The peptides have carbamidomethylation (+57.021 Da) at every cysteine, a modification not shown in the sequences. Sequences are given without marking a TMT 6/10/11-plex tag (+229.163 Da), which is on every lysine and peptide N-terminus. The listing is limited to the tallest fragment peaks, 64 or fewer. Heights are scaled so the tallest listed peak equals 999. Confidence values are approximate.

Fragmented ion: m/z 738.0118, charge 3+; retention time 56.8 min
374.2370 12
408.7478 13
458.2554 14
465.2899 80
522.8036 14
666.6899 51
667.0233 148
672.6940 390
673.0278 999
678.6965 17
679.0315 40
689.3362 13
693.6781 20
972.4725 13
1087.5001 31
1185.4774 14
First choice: NNPS[Phospho]FNSDIS[Phospho]NTRK (low, 50%) or NNPSFNS[Phospho]DIS[Phospho]NTRK (very low, 35%)
The fragments leave the site open.
Source protein: Chloroquine resistance marker protein (PF3D7_1343800, C0H5G6)
Protein positions: 537-550
Taxon: Plasmodium falciparum
Neutral mass: 2211.014 Da
Assignments (top candidate):
374.2370,y4++
408.7478,y5-H3PO4++
458.2554,b2
465.2899,y6-H3PO4++
522.8036,y7-H3PO4++
972.4725,b7-H3PO4
1087.5001,b8-H3PO4
1185.4774,b8

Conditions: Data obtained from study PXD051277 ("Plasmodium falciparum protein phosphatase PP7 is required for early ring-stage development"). The sample comes from Plasmodium falciparum 3D7. Sample conditions: strain: 3D7 DiCre PP7-HA:loxP; material: schizonts (saponin-lysed parasite pellet); medium: RPMI 1640 with Albumax II in human erythrocytes; extract: SMOAC phosphopeptide enrichment, basic reversed-phase fractionation; tmt channels: vehicle (DMSO) vs rapamycin-induced PP7 disruption, 5 each; fraction: fraction 4. Cleaved with trypsin. MS2 spectra: CID, acquired on Orbitrap Eclipse.